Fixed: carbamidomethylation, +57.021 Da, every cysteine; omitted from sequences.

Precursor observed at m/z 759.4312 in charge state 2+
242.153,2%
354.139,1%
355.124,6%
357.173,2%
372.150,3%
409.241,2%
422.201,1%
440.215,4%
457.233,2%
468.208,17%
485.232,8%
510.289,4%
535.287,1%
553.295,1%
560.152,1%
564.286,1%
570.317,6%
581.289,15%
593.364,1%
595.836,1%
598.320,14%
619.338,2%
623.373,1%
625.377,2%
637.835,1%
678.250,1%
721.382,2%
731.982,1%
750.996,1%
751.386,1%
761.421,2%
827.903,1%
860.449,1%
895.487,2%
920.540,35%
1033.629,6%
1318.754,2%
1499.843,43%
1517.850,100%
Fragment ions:
354.139 → b4-H2O
355.124 → b4-NH3
357.173 → internal AGDL
372.150 → b4
409.241 → y3
468.208 → b5-NH3
485.232 → b5
510.289 → y4
581.289 → b6-NH3
598.320 → b6
623.373 → y5
895.487 → b9
920.540 → y8
1033.629 → y9
1318.754 → y12
1517.850 → p
Top candidate: QAGDLLPTVITVYK, almost certain
Mods: none; Molecular formula: C70H116N16O21; Calculated mass: 1516.8501 Da; Explained intensity: 73%; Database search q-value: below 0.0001; Protein's organism: Akkermansia muciniphila; Measured neutral mass: 1516.848 Da

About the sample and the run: The sample analysed here came from Akkermansia muciniphila ATCC BAA-835. Proteolysis: trypsin. Data were collected on timsTOF Pro.